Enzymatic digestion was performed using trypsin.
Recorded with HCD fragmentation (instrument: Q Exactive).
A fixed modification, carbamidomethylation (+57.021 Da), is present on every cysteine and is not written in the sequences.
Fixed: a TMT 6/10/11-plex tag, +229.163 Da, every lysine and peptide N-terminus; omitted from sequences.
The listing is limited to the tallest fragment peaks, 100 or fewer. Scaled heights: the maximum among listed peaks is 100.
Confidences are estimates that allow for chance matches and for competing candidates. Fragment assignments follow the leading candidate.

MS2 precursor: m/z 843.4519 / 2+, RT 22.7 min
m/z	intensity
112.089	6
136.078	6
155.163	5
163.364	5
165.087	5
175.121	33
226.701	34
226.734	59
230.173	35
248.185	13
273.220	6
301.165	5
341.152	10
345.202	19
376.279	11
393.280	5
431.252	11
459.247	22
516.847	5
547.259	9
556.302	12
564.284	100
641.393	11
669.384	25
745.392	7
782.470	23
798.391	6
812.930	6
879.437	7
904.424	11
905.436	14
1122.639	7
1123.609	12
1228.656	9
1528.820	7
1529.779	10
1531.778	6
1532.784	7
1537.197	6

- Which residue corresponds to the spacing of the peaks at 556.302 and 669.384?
  Taking the difference yields 113.082, in agreement with leucine or isoleucine (L/I), residue mass 113.084.

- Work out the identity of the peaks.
  175.121  y1
564.284  y4
904.424  y7
345.202  b1
459.247  b2
556.302  b3
669.384  b4
782.470  b5
547.259  y4-NH3
431.252  a2
641.393  a4
341.152  int(PQD)
112.089  imm(R-NH3)
136.078  imm(Y)
230.173  intact tag

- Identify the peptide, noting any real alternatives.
  DNPILPQDPYER
Certainty: near certain

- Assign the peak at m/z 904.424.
  m/z 904.424 is due to y7, that is, the last 7 residues (PQDPYER), charge 1+.

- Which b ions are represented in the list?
  b1, b2, b3, b4 and b5.

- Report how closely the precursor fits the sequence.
  Compared with the calculated m/z (843.4384), the error amounts to +16.0 ppm.